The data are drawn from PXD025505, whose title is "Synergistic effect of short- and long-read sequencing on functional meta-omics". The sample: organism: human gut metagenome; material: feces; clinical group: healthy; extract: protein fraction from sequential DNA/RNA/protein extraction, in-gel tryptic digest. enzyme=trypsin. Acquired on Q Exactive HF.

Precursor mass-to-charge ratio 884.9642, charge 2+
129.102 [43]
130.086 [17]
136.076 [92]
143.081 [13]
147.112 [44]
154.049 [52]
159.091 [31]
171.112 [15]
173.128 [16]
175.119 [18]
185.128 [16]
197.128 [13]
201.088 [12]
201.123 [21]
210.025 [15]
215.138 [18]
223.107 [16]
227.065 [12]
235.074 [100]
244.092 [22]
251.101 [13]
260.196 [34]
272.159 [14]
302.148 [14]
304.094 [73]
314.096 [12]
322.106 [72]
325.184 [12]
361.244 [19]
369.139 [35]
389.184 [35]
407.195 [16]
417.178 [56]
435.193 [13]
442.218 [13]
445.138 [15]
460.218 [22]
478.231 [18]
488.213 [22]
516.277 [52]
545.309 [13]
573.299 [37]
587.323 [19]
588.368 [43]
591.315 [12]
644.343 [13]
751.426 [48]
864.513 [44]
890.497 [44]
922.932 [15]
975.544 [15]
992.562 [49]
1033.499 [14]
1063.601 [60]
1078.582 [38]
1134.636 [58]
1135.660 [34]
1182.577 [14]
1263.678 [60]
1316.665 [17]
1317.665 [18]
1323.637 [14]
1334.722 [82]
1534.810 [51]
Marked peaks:
147.112	y1
260.196	y2
361.244	y3
588.368	y5
751.426	y6
864.513	y7
992.562	y8
1063.601	y9
1134.636	y10
1263.678	y11
1334.722	y12
1534.810	y14
235.074	b2
322.106	b3
435.193	b4
129.102	y1-H2O
130.086	y1-NH3
975.544	y8-NH3
304.094	b3-H2O
417.178	b4-H2O
488.213	b5-H2O
407.195	a4
143.081	internal AA
173.128	internal SL-CO
185.128	internal LA
197.128	internal LT-H2O
201.088	internal AE
201.123	internal SL
215.138	internal LT
272.159	internal SLA
136.076	imm Y
Ranked matches:
1) SM(ox)SLAEAAQLYNLTLK, probability 99%
Modified residues: oxidation on M2 | Elemental formula: C77H129N19O26S | Theoretical neutral mass: 1767.9077 Da | Precursor mass error: +3.5 ppm | Explained intensity: 63% | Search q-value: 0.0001